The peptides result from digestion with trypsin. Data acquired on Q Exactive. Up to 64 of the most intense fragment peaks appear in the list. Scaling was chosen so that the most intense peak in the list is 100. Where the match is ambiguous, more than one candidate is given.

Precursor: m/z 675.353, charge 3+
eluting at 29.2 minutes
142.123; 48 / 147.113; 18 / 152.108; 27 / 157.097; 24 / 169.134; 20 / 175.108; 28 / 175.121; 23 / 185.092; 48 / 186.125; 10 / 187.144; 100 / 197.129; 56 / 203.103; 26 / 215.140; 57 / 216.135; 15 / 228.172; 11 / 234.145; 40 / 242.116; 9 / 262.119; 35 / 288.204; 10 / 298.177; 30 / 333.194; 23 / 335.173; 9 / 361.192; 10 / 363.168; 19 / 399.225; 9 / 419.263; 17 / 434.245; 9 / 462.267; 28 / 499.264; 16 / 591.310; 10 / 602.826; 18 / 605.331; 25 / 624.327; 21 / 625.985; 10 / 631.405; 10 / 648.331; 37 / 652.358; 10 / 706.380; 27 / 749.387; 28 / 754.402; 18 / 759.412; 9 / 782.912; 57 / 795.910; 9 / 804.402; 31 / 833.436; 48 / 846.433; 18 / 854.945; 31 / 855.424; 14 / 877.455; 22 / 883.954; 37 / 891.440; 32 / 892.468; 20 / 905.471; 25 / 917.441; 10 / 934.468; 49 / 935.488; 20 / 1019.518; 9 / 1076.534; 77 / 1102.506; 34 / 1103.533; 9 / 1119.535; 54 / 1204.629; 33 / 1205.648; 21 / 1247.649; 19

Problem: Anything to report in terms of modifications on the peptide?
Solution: Yes - carbamylation on K19.

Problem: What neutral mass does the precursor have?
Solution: The m/z less the proton mass (1.00728), all multiplied by 3, is 2023.037 Da.

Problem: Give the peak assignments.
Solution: y1 +K 147.113, y2 +S 234.145, y4 +GK(+43.01) 462.267, y5 +E 591.310, y6 +G 648.331, y7 +T 749.387, y9 +GA 877.455, y10 +G 934.468, y12 +GQ 1119.535, y13 +K 1247.649, y13++ 624.327, y17++ 804.402, y18++ +T 854.945, y19++ +T 905.471, b2 +LT 215.140, b13 1204.629, b13++ 602.826, y2-H2O 216.135, y10-NH3 917.441, y12-NH3 1102.506, y17-NH3++ 795.910, y18-NH3++ 846.433, b2-H2O 197.129, b3-H2O 298.177, b4-H2O 399.225, b8-H2O 759.412, a2 187.144, internal-TT-CO 175.108, internal-TT-H2O 185.092, internal-KG 186.125, internal-TT 203.103, internal-VK 228.172, internal-GGF 262.119, internal-TGGF 363.168

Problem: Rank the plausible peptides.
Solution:
- LTTTGGFVKGQGGATGEGK(+43.01)SK | 90%

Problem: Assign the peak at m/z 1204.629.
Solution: That's b13 at m/z 1204.629, in other words the first 13 residues (LTTTGGFVKGQGG), charge 1+.

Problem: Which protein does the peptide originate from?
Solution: Cellulase (DPMN_050895, A0A9D4HNF6), residues 94 to 114.

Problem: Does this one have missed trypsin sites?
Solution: 1, on the C-terminal side of K9.